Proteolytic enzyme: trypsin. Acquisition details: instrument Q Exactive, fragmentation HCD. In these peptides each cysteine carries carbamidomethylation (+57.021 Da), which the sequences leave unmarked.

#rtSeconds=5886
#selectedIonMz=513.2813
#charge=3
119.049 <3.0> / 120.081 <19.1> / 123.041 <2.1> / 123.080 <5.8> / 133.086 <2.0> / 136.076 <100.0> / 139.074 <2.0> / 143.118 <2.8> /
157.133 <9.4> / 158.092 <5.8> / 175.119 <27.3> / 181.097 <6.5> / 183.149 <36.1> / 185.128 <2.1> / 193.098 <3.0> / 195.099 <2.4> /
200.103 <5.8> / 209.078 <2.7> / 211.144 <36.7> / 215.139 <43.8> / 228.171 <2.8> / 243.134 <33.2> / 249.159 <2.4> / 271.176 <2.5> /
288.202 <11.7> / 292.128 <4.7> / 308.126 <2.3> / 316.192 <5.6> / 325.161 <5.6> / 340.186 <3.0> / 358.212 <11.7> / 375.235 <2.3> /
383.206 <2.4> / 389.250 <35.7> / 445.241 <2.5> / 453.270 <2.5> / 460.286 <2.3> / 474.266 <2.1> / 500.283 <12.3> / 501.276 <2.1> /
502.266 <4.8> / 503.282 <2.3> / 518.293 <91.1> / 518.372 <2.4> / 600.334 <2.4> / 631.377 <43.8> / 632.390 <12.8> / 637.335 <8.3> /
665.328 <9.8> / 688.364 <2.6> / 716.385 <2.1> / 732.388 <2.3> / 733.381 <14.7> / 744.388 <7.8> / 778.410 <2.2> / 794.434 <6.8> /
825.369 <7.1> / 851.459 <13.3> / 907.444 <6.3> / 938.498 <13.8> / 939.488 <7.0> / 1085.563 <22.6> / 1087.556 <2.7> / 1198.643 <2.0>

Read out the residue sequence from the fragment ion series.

The precursor is at m/z 513.2813, its charge is 3+, and its neutral mass is 1536.822 Da.

y series, read from the C-terminus, starting from water plus a proton (19.018):
y1 175.119: +156.101 = R
y2 288.202: +113.083 = L/I
y3 389.250: +101.048 = T
y4 518.293: +129.043 = E
y5 631.377: +113.084 = L/I
y6 794.434: +163.057 = Y
y7 851.459: +57.025 = G
y8 938.498: +87.039 = S
y9 1085.563: +147.065 = F
y10 1198.643: +113.080 = L/I
From the last y ion to the intact peptide (MH+): 339.19 = an unread stretch

With a proton (1.007) as the starting point, the b ladder from the N-terminus reads:
b2 243.134: +242.127 = a gap, perhaps E + L/I, or K + N
b3 340.186: +97.052 = P
b4 453.270: +113.084 = L/I
b5 600.334: +147.064 = F
b7 744.388: +144.054 = a gap, perhaps G + S
b8 907.444: +163.056 = Y

These steps get as far as [gap 242.127]PLFSGYLETLR, leaving the gaps open. Each L may be isoleucine.

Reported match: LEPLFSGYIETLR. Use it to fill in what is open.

LE accounts for the 242.127 gap (calc. 242.127).
Calculated mass 1536.819 Da; observed 1536.822 Da.

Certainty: 99%
Fragment annotation:
  175.119 y1
  288.202 y2
  389.250 y3
  518.293 y4
  631.377 y5
  316.192 y5 2+
  794.434 y6
  851.459 y7
  938.498 y8
  1085.563 y9
  1198.643 y10
  243.134 b2
  340.186 b3
  453.270 b4
  600.334 b5
  744.388 b7
  907.444 b8
  158.092 y1-NH3
  271.176 y2-NH3
  500.283 y4-H2O
  215.139 a2
  183.149 int PL-CO
  211.144 int PL
  292.128 int FSG
  308.126 int SGY
  358.212 int PLF
  445.241 int PLFS
  502.266 int PLFSG
  665.328 int PLFSGY
  120.081 Imm-F
  136.076 Imm-Y